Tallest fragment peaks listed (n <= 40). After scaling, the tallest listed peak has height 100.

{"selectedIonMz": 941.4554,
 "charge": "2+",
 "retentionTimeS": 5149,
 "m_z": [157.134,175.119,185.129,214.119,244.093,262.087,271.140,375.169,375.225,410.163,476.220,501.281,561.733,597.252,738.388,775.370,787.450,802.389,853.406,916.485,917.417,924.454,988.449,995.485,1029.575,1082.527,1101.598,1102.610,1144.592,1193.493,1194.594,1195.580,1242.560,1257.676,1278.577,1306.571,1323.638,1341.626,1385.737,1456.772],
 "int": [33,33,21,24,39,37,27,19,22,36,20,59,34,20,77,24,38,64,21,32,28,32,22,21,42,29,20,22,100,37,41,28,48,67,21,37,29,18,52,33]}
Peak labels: 375.23: y3, 1194.59: y11, 1323.64: y12, 244.09: b2
Putative peptide: ENTTLEGETFQSAVDLK
Confidence in the match: probable, 90%
Formula: C80H128N20O32
Bonds covered: 4 of 16
Species: Cupriavidus metallidurans

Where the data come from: Derived from Cupriavidus metallidurans CH34. Sample details: medium: Tris-buffered mineral salt medium with sodium gluconate. The proteins had been digested by trypsin. The measurements used Orbitrap Exploris 480 as the mass spectrometer and HCD for fragmentation.